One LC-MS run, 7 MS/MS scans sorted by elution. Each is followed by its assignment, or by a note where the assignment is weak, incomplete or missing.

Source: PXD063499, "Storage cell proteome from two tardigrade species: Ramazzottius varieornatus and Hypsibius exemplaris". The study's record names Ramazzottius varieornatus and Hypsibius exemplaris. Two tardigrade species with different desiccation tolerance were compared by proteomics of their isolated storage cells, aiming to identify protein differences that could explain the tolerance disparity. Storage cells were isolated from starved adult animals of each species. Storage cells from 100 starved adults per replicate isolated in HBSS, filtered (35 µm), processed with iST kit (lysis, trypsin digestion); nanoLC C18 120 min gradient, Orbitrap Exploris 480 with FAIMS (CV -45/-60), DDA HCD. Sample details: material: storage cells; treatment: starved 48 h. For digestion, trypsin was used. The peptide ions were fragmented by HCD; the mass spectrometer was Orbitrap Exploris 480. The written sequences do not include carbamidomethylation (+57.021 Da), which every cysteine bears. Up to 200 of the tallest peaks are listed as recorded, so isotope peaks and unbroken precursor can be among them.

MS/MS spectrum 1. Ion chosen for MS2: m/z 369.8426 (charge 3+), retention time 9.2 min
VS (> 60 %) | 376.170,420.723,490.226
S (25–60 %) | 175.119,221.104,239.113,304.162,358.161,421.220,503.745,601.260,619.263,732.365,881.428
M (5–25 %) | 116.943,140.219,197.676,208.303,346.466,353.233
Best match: THHIEGEER [95%]
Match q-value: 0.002 | Source protein: Cadherin domain-containing protein (RvY_03526-1, A0A1D1US49) | Taxon: Ramazzottius varieornatus | Order not fixed by the main ion series: G6-E7
Peak identities: y1 (175.119) | b2-H2O (221.104) | b2 (239.113) | y2 (304.162) | b3-H2O (358.161) | b3 (376.170) | y4 (490.226) | y8++ (503.745) | y5-H2O (601.260) | y5 (619.263) | y6 (732.365)

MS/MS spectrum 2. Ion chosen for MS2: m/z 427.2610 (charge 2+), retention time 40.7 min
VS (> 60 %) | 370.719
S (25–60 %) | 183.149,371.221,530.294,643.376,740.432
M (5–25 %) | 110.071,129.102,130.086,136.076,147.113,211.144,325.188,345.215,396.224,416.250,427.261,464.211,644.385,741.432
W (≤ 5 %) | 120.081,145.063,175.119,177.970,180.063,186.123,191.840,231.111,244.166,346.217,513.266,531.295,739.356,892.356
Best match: LPLNAPTK [98%]
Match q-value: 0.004 | Source protein: WAP domain-containing protein (RvY_12668-1, A0A1D1VKA0) | Taxon: Ramazzottius varieornatus | Order not fixed by the main ion series: P6-T7
Peak identities: y1-H2O (129.102) | y1-NH3 (130.086) | y1 (147.113) | a2 (183.149) | b2 (211.144) | internal PLN (325.188) | y3 (345.215) | y3 iso1 (346.217) | y7++ (370.719) | y7++ iso1 (371.221) | internal PLNA (396.224) | y4 (416.250) | precursor++ (427.261) | y5-NH3 (513.266) | y5 (530.294) | y5 iso1 (531.295) | y6 (643.376) | y6 iso1 (644.385) | y7 (740.432) | y7 iso1 (741.432)

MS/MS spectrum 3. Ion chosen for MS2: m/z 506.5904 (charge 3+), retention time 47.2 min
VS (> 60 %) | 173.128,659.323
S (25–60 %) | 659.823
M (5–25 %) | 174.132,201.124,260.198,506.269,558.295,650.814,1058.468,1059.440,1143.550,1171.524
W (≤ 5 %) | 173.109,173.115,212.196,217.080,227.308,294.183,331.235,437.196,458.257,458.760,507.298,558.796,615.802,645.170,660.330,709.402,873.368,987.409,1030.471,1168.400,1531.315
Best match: unidentified

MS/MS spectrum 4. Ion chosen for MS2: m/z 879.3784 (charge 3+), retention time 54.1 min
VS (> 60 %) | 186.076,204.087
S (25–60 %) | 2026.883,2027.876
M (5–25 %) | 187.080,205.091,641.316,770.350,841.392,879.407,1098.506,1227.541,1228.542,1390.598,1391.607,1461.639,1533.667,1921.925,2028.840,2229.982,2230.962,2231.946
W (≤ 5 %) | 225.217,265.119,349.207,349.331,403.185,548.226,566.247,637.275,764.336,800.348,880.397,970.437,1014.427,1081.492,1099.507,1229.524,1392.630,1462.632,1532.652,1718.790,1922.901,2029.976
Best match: no confident match

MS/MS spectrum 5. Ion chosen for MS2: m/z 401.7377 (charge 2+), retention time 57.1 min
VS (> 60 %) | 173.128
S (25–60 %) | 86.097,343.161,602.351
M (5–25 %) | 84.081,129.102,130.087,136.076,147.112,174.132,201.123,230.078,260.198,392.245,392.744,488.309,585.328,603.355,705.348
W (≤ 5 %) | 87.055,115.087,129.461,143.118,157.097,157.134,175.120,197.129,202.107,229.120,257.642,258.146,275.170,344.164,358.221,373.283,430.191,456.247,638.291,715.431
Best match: SLNDIIK [95%]
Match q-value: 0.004 | Source protein: Kinesin heavy chain (RvY_07638-1, A0A1D1V353) | Taxon: Ramazzottius varieornatus | Order not fixed by the main ion series: none
Peak identities: Imm-K-NH3 (84.081) | Imm-L/I (86.097) | Imm-N (87.055) | y1-H2O (129.102) | y1-NH3 (130.087) | y1 (147.112) | a2 (173.128) | a2 iso1 (174.132) | b2 (201.123) | internal DI (229.120) | internal ND (230.078) | y2 (260.198) | internal LND (343.161) | internal LND iso1 (344.164) | y6++ (358.221) | y3 (373.283) | b4 (430.191) | internal LNDI (456.247) | y4 (488.309) | y5-NH3 (585.328) | y5 (602.351) | y5 iso1 (603.355) | y6 (715.431)

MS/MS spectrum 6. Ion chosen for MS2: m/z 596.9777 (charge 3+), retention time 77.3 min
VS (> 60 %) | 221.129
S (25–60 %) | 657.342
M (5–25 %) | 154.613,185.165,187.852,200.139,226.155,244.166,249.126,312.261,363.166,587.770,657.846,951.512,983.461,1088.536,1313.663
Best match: TFNIPKSYGSYAELAK [90%]
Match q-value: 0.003 | Source protein: Trans-1,2-dihydrobenzene-1,2-diol dehydrogenase (RvY_10670-1, A0A1D1VDI1) | Taxon: Ramazzottius varieornatus | Order not fixed by the main ion series: T1-F2, P5-K6, S7-Y8, G9-K16
Peak identities: y2-H2O (200.139) | a2 (221.129) | internal PK (226.155) | b2 (249.126) | b3 (363.166) | y12++ (657.342) | y12++ iso1 (657.846) | b8 (951.512) | y10 (1088.536) | y12 (1313.663)

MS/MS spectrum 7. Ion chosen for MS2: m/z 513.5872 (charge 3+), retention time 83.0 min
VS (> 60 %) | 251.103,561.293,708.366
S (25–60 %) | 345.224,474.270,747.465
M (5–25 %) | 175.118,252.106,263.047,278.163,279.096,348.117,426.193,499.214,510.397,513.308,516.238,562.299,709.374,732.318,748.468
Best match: SSQNVTDVFSEVAR [99%]
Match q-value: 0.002 | Source protein: Rab5 (RvY_07131-1, A0A1D1V3P7) | Taxon: Ramazzottius varieornatus | Order not fixed by the main ion series: S1-V5, T6-D7, V12-A13
Peak identities: y1 (175.118) | y3 (345.224) | y4 (474.270) | b5-NH3 (499.214) | b5 (516.238) | y5 (561.293) | y5 iso1 (562.299) | y6 (708.366) | y6 iso1 (709.374) | b7 (732.318)